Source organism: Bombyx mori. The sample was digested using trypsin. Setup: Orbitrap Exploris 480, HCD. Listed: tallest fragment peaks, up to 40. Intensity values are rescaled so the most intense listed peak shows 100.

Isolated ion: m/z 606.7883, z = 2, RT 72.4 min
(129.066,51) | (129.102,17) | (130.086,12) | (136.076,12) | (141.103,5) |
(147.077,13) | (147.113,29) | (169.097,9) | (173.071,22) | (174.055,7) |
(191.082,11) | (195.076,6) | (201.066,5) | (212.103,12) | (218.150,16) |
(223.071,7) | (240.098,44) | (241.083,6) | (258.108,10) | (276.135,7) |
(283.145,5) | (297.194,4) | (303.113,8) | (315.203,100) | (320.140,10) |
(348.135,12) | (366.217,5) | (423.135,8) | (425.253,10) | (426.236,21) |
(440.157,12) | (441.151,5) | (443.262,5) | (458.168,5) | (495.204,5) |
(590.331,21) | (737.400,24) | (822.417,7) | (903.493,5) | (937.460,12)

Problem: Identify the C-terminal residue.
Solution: K, lysine.

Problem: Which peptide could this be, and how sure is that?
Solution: EQW(+31.99)FFQPAK, 90%

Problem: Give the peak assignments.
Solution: y1-H2O at 129.10, y1-NH3 at 130.09, internal-PA-CO at 141.10, y1 at 147.11, internal-PA at 169.10, y2 at 218.15, b2-H2O at 240.10, b2-NH3 at 241.08, b2 at 258.11, internal-FQ at 276.14, y3-H2O at 297.19, y3 at 315.20, y4-H2O at 425.25, y4-NH3 at 426.24, y4 at 443.26, b3-H2O at 458.17, y5 at 590.33, y6 at 737.40